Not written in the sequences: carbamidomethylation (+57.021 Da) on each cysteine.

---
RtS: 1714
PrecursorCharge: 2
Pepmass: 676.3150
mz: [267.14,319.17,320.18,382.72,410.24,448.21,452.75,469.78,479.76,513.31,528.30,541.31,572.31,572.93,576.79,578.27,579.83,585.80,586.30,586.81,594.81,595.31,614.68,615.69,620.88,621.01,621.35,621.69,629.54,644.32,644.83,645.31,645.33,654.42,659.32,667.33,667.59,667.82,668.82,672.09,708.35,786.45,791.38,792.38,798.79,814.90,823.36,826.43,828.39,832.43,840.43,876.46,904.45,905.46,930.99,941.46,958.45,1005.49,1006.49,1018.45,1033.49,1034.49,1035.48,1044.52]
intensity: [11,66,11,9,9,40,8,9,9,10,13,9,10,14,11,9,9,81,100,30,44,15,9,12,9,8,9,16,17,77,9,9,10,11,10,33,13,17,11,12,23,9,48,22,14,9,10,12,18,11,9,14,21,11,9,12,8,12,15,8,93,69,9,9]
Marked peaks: 319.17 y2, 448.21 y3, 708.35 y5, 823.36 y6, 644.32 b6, 791.38 b7, 904.45 b8, 452.75 b8++, 1033.49 b9, 585.80 b10++, 667.33 parent-H2O++, 792.38 b7 isotope, 905.46 b8 isotope, 1034.49 b9 isotope
Best match: RDSLGDFIEHY
Match confidence: 99%
Chemical formula: C60H86N16O20 | Intensity explained: 47% | Bond coverage: 6 of 10 | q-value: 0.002 | Protein match: Transcriptional regulator protein Pur-beta (PURB, Q96QR8) | Order taken from the database: R1-G5

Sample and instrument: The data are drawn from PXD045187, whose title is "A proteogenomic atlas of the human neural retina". Species sampled: Homo sapiens. Recorded for this sample: material: neural retina; clinical group: healthy (no visual impairment). Proteolysis: chymotrypsin. The spectra were recorded on timsTOF Pro 2. The fragment scans are low resolution (about ±0.5 m/z).